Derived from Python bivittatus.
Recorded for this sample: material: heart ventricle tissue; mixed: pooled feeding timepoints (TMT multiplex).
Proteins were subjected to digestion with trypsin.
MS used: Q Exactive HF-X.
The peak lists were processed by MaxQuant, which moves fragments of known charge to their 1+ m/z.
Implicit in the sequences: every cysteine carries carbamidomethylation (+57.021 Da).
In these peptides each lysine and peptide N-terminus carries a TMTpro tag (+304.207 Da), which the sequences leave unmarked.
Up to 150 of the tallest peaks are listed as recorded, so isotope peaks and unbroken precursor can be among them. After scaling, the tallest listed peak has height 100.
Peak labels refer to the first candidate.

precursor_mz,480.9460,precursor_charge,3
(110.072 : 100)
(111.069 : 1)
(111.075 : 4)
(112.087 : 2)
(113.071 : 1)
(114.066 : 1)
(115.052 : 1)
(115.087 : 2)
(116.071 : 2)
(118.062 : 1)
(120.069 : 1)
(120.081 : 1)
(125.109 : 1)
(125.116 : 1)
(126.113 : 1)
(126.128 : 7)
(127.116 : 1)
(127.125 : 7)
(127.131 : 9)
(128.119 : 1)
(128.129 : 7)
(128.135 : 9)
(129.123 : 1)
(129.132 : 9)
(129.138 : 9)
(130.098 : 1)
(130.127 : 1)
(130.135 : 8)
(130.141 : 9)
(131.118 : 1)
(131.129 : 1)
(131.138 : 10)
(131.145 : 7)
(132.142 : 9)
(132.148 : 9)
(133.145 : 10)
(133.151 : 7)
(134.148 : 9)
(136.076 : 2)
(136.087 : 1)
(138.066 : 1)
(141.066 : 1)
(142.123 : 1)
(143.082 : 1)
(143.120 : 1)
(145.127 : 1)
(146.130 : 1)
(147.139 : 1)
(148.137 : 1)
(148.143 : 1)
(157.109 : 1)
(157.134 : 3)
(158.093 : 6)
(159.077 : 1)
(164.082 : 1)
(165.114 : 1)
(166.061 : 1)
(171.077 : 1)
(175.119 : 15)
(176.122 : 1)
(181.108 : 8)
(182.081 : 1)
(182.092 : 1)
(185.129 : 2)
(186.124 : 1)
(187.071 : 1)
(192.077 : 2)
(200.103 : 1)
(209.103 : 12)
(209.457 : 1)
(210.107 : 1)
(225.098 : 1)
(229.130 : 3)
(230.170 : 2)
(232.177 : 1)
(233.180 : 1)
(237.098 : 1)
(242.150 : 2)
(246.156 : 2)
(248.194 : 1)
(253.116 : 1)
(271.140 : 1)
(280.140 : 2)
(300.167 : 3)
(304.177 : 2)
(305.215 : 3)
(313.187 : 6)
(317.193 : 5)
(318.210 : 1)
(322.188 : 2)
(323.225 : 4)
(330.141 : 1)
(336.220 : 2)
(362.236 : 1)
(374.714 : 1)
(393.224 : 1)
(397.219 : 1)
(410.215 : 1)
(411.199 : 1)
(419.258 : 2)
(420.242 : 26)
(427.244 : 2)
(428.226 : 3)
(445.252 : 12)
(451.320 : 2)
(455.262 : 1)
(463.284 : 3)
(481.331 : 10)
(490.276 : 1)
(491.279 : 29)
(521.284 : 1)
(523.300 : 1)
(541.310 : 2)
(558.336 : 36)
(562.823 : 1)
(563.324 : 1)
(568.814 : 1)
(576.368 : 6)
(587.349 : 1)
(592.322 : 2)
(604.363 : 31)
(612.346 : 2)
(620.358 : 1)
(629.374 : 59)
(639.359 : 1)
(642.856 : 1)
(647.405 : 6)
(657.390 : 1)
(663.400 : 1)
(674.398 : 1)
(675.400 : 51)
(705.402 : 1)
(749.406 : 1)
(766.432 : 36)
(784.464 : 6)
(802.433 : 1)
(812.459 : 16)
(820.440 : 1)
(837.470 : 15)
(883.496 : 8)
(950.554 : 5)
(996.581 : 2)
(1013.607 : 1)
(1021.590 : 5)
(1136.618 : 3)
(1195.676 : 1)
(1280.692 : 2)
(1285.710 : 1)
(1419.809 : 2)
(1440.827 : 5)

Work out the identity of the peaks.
{"110.07": "imm(H)", "629.37": "y6", "675.40": "b4", "558.34": "y5", "766.43": "y7", "604.36": "b3", "491.28": "b2", "420.24": "b1", "812.46": "b5", "175.12": "y1", "837.47": "y8", "445.25": "y4", "209.10": "internal AH", "131.14": "reporter ion", "133.15": "reporter ion", "132.14": "reporter ion", "128.14": "reporter ion", "127.13": "reporter ion", "129.14": "reporter ion", "134.15": "reporter ion", "130.14": "reporter ion", "132.15": "reporter ion", "129.13": "reporter ion", "883.50": "b6", "130.14": "reporter ion", "181.11": "internal AH-CO", "131.15": "reporter ion", "128.13": "reporter ion", "127.13": "reporter ion", "133.15": "reporter ion", "126.13": "reporter ion", "647.41": "a4", "576.37": "a3", "158.09": "y1-NH3", "784.46": "a5", "313.19": "internal ALQ", "950.55": "y9", "317.19": "y3", "1021.59": "y10", "1440.83": "prec", "111.08": "imm(H) M+1", "428.23": "y4-NH3", "300.17": "y3-NH3", "305.22": "tag ion", "157.13": "internal AL-CO", "463.28": "a2", "229.13": "y2-NH3", "242.15": "internal LQ", "427.24": "y4-H2O", "246.16": "y2", "612.35": "y6-NH3", "996.58": "b7", "280.14": "internal AHA", "185.13": "internal AL", "322.19": "internal LAH", "112.09": "imm(R-NH3)", "115.09": "internal AA-CO", "541.31": "y5-NH3", "749.41": "y7-NH3", "200.10": "internal QA", "562.82": "b8^2", "210.11": "internal AH M+1", "176.12": "y1 M+1", "271.14": "internal QAA", "563.32": "b8^2 M+1", "1195.68": "b9", "393.22": "internal ALAH", "157.11": "y1-H2O", "490.28": "b7-NH3^2", "820.44": "y8-NH3", "143.08": "internal AA", "657.39": "b4-H2O"}

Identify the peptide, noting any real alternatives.
N[Deamidated]ALAHALQAAR, probability 99%

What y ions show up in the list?
y1, y2, y3, y4, y5, y6, y7, y8, y9 and y10.

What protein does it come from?
Myosin heavy chain, cardiac muscle isoform isoform X3 (LOC103050634, A0A9F2QWV4), residues 1417 to 1427.

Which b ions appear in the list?
b1, b2, b3, b4, b5, b6, b7, b8 and b9.